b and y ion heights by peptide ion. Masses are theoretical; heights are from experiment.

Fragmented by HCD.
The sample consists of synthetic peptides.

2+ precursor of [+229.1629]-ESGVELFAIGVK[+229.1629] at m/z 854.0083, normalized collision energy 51
359.213 669 b1
376.276 350 y1
446.245 460 b2
475.344 80 y2
503.266 979 b3
532.366 170 y3
602.335 589 b4
645.450 40 y4
716.487 30 y5
731.377 999 b5
844.461 260 b6
991.530 70 b7
1062.567 10 b8

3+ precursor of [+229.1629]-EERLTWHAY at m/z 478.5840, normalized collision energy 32
182.081 350 y1
253.118 180 y2
322.682 60 b3^2+
359.213 120 b1
379.224 30 b4^2+
390.177 40 y3
429.748 90 b5^2+
488.255 40 b2
522.787 270 b6^2+
538.270 30 y8^2+
576.257 10 y4
591.317 999 b7^2+
626.835 110 b8^2+
644.357 10 b3
677.304 10 y5
858.488 20 b5
1044.568 60 b6

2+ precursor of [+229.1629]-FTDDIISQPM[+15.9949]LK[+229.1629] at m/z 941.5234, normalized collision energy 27
376.276 440 y1
377.239 300 b1
478.286 130 b2
489.360 150 y2
593.313 769 b3
708.340 879 b4
733.448 999 y4
821.424 410 b5
861.507 150 y5
934.508 759 b6
948.539 500 y6
1021.540 190 b7
1061.623 200 y7
1149.599 430 b8
1174.707 250 y8
1289.734 220 y9
1393.687 20 b10
1404.761 50 y10
1505.808 60 y11
1506.771 50 b11

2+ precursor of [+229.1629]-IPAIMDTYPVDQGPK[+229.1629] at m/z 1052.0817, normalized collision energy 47
343.254 999 b1
376.276 280 y1
440.307 140 b2
473.328 490 y2
511.344 270 b3
530.350 330 y3
624.428 80 b4
658.409 130 y4
740.371 10 y11^2+
773.435 60 y5
870.496 70 b6
872.504 10 y6
969.557 60 y7
971.543 20 b7

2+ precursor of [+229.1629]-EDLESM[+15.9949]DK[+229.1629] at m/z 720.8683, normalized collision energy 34
359.213 240 b1
376.276 999 y1
474.240 719 b2
491.303 100 y2
587.324 160 b3
638.338 30 y3
716.366 340 b4
725.370 150 y4
803.398 80 b5
854.413 50 y5
950.434 10 b6
967.497 130 y6
1065.461 160 b7
1082.524 50 y7

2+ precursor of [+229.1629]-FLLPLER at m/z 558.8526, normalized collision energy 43
175.119 999 y1
304.162 60 y2
377.239 440 b1
417.246 10 y3
490.323 549 b2
514.298 180 y4
603.407 490 b3
627.382 50 y5
700.460 20 b4
740.466 70 y6
813.544 30 b5